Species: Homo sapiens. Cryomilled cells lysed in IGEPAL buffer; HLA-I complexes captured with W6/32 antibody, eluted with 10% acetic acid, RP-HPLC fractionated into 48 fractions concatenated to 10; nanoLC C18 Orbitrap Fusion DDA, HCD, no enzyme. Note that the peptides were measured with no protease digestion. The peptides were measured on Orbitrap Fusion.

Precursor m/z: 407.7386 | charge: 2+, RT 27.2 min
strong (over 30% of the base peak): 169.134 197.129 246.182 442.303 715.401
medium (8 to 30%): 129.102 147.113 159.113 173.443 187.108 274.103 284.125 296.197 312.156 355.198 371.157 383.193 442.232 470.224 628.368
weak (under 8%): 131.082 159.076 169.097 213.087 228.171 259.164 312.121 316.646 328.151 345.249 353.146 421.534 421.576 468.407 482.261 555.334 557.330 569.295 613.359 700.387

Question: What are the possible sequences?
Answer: VSADPVVK
Match confidence: 99%

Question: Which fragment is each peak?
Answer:
129.102: y1-H2O
131.082: int(SA-CO)
147.113: y1
159.076: int(SA)
159.113: a2
169.097: b2-H2O
169.134: int(PV-CO)
187.108: b2
197.129: int(PV)
213.087: int(DP)
228.171: y2-H2O
246.182: y2
274.103: int(SAD)
284.125: int(ADP)
296.197: int(PVV)
312.156: int(DPV)
345.249: y3
371.157: int(SADP)
383.193: int(ADPV)
442.232: a5
442.303: y4
470.224: b5
557.330: y5
569.295: b6
628.368: y6
715.401: y7